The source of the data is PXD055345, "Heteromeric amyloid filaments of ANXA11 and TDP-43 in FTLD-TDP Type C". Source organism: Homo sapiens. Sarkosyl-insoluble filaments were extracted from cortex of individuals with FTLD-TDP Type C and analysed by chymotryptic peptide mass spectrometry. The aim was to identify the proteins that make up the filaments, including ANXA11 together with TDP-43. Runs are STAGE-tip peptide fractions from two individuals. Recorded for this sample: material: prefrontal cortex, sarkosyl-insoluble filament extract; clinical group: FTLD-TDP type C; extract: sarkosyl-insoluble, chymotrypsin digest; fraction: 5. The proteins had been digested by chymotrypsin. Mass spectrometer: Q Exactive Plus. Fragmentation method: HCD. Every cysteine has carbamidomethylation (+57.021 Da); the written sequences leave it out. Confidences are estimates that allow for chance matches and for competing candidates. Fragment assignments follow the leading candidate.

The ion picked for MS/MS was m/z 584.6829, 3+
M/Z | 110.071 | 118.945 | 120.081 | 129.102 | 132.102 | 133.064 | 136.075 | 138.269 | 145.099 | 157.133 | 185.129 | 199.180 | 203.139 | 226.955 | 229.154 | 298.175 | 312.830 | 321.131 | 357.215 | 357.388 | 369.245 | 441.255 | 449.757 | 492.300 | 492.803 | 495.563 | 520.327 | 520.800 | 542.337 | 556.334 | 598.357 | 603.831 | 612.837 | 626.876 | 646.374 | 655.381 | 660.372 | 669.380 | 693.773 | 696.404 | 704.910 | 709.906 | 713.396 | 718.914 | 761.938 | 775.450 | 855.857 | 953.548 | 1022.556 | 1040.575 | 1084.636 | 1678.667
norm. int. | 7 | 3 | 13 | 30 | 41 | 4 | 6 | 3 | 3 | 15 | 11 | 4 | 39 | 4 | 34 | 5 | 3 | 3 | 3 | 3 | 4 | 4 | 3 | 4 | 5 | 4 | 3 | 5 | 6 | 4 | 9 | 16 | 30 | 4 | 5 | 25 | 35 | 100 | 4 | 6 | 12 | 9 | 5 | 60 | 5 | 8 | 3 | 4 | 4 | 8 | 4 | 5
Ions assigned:
  132.102 y1 +L
  203.139 y2 +A
  357.215 b3 +VKE
  598.357 b5 +LQ
  953.548 b8 +RQA
  1040.575 b9 +S
  520.800 b9(2+)
  612.837 b11(2+) +PS
  669.380 b12(2+) +I
  718.914 b13(2+) +V
  775.450 b14(2+) +I
  185.129 y2-H2O
  1022.556 b9-H2O
  603.831 b11-H2O(2+)
  660.372 b12-H2O(2+)
  709.906 b13-H2O(2+)
  298.175 internal PSI
Top hit: VKELQRQASPSIVIAL
Posterior probability: 99%
Modified residues: none
Molecular formula: C78H138N22O23
Precursor error: -2.1 ppm
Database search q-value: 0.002
Protein match: Ras-related protein Rab-5B (RAB5B, P61020)
Residues: 115-130
Taxon: Homo sapiens
Measured neutral mass: 1751.027 Da
Residues the ladder does not order: V1-E3, L4-Q5, R6-A8, P10-S11